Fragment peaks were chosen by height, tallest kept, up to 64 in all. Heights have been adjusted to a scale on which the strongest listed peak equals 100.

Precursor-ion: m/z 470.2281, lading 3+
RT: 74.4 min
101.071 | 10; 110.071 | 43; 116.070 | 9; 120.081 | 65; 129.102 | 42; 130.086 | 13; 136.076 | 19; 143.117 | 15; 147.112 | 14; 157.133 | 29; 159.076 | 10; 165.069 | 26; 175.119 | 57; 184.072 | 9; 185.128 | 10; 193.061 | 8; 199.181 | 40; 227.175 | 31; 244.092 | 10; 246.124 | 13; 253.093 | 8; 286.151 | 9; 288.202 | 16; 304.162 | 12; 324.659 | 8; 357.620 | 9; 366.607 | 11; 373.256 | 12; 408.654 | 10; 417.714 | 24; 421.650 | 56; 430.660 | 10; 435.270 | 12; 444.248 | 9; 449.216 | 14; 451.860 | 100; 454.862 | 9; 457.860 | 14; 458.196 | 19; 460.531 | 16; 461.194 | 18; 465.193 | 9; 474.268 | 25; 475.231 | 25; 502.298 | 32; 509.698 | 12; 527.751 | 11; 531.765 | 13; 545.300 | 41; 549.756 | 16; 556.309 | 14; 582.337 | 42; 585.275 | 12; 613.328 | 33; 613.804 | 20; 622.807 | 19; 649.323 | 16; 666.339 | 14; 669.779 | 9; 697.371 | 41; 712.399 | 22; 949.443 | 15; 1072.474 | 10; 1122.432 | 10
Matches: {"M[Oxidation]QAIDHDFFIR": "99%"}
Elemental formula: C63H93N17O18S
Calculated monoisotopic mass: 1407.6605 Da
Explained intensity: 29%
Cleavages seen: 8 of 10
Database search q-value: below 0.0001
Taxon: Bacillus atrophaeus
Order not shown by the fragments: M1-A3
Matched peaks: y1 at 175.119, y2 at 288.202, y3 at 435.270, y4 at 582.337, y5 at 697.371, y6 2+ at 417.714, y7 at 949.443, y7 2+ at 475.231, y8 2+ at 531.765, y10-NH3 2+ at 622.807, imm(Q) at 101.071, imm(H) at 110.071, imm(F) at 120.081

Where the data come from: This sample is of Bacillus atrophaeus ATCC 9372 origin. Sample conditions: strain: ATCC 9372; material: spores; extract: SDS-PAGE single band, trypsin digest. Digestion: trypsin. Acquisition instrument: Q Exactive HF.